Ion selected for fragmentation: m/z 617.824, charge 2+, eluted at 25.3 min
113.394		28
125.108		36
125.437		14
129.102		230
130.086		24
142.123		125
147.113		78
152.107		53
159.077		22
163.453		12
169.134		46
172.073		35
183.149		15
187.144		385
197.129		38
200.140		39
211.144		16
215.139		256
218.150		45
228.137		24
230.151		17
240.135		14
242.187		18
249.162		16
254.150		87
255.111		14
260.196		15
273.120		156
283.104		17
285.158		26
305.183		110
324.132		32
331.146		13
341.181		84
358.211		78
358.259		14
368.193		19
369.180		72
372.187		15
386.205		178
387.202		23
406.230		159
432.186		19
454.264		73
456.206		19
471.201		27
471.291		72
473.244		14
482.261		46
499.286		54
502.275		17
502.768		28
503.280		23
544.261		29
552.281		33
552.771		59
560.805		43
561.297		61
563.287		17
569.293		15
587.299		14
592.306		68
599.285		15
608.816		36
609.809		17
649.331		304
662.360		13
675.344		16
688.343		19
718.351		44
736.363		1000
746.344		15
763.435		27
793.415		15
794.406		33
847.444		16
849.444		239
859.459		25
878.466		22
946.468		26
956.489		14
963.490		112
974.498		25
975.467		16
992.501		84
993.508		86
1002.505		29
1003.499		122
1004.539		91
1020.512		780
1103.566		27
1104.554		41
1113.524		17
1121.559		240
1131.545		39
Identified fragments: y1-18 at 129.102, y1-17 at 130.086, y1 at 147.113, internal TG at 159.077, internal GN at 172.073, a2 at 187.144, b2-18 at 197.129, y2-18 at 200.140, b2 at 215.139, y2 at 218.150, internal NI at 228.137, b3-18 at 254.150, internal TGN-18 at 255.111, internal TGN at 273.120, internal GNI at 285.158, y3 at 305.183, a4 at 358.211, b4-18 at 368.193, b4-17 at 369.180, internal GNIS at 372.187, b4 at 386.205, y4 at 406.230, internal SGWT at 432.186, a5 at 471.291, y9-18^2 at 473.244, b5-17 at 482.261, b5 at 499.286, y11-18^2 at 552.281, y11-17^2 at 552.771, b6-17 at 569.293, y5 at 592.306, prec-18^2 at 608.816, y6 at 649.331, y7-18 at 718.351, y7 at 736.363, y8 at 849.444, y9-17 at 946.468, y9 at 963.490, y10-18 at 1002.505, y10 at 1020.512, y11 at 1121.559
Hits:
  LTGNISGWTSAK	0.99
Mods: none; Elemental formula: C54H87N15O18; Theoretical neutral mass: 1233.6354 Da; Intensity explained: 75%; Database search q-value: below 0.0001; Protein: Aconitate hydratase A (Celly_0466, F0R9H9); Residues: 202-213; Measured neutral mass: 1233.633 Da

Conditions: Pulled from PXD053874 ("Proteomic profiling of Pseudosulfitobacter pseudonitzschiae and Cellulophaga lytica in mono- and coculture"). Species in the dataset: Cellulophaga lytica and Pseudosulfitobacter pseudonitzschiae. The sample: material: cells from agar colonies; medium: RMAR agar (1.2% agar). The protein sample was treated with trypsin for digestion. Spectra were acquired by HCD fragmentation; the instrument was Orbitrap Exploris 480.